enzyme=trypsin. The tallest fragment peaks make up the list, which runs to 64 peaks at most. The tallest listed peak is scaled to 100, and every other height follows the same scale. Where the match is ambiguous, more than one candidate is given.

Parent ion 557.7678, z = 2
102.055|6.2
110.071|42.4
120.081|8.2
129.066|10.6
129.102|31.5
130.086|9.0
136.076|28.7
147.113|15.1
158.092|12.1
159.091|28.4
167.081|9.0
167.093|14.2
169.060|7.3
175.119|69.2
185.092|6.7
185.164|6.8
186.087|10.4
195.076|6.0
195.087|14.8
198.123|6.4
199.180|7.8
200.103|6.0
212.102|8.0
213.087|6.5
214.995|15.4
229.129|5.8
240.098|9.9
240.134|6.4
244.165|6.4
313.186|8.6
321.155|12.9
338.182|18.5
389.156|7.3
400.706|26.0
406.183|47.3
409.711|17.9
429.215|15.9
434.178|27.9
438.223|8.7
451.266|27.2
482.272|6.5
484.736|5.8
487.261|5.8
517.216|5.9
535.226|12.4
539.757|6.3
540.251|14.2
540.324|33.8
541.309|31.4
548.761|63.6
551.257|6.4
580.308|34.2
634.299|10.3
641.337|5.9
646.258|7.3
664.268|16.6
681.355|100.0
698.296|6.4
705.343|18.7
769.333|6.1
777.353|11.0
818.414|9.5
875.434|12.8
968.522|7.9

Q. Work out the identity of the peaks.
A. 175.119 (y(1) +R), 338.182 (y(2) +Y), 451.266 (y(3) +L), 580.308 (y(4) +E), 681.355 (y(5) +T), 818.414 (y(6) +H), 409.711 (y(6)(2+)), 875.434 (y(7) +G), 438.223 (y(7)(2+)), 240.098 (b(2) +(-17.03)-QQ), 434.178 (b(4) +GH), 535.226 (b(5) +T), 664.268 (b(6) +E), 777.353 (b(7) +L), 158.092 (y(1)-17), 321.155 (y(2)-17), 400.706 (y(6)-18(2+)), 429.215 (y(7)-18(2+)), 517.216 (b(5)-18), 646.258 (b(6)-18), 212.102 (a(2)), 406.183 (a(4)), 548.761 (parent-18(2+)), 167.093 (internal-GH-28), 186.087 (internal-QG), 195.087 (internal-GH), 102.055 (immonium E), 110.071 (immonium H), 136.076 (immonium Y)

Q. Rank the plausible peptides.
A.
1. (-17.03)-QQGHTELYR | near certain

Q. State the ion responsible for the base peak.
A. Peak at m/z 681.355, assigned y(5): the last 5 residues (TELYR), charge 1+.

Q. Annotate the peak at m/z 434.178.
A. Peak at m/z 434.178, assigned b(4): the first 4 residues (QQGH), charge 1+.

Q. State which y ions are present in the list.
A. y1, y2, y3, y4, y5, y6 and y7.